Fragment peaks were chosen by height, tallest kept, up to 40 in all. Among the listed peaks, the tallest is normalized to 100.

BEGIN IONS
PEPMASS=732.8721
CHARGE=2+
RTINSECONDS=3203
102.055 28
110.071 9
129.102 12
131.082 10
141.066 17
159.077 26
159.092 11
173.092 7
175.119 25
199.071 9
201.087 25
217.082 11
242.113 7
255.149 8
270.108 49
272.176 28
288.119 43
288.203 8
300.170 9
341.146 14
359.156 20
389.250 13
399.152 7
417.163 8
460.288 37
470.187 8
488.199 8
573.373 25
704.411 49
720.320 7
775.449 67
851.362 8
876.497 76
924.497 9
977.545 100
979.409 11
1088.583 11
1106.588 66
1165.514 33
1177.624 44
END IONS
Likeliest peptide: ASEAETTAMIATIR
Estimated probability: 0.99
Modifications: none
Formula: C60H105N17O23S
Calculated mass: 1463.7290 Da
Mass error: +0.4 ppm
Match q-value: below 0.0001
Protein match: Threonine synthase (Pden_4315, A1BA35)
Protein positions: 362-375
Species: Paracoccus denitrificans
Neutral mass: 1463.730 Da
Peaks accounted for: y_1 (175.119), y_2 (288.203), y_3 (389.250), y_4 (460.288), y_5 (573.373), y_6 (704.411), y_7 (775.449), y_8 (876.497), y_9 (977.545), y_10 (1106.588), y_11 (1177.624), b_2 (159.077), b_3 (288.119), b_4 (359.156), b_5 (488.199), y_10-H2O (1088.583), b_2-H2O (141.066), b_3-H2O (270.108), b_4-H2O (341.146), b_5-H2O (470.187), a_2 (131.082), internal-TA (173.092), internal-SE-H2O (199.071), internal-EA (201.087), internal-SE (217.082), internal-SEAE (417.163), Imm-E (102.055)
Further peaks fit a co-eluting peptide: WLSVQMTEEGER (2+), giving b_2 (300.170), y_6 (720.320), y_7 (851.362), y_8 (979.409), y_10 (1165.514)

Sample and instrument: The sample was sourced from Paracoccus denitrificans SD1. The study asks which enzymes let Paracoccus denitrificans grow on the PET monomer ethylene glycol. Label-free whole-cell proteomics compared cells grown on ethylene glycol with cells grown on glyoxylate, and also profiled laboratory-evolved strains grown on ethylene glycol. The sample: material: cells. Protease: trypsin. Acquired on Orbitrap Exploris 480 with HCD.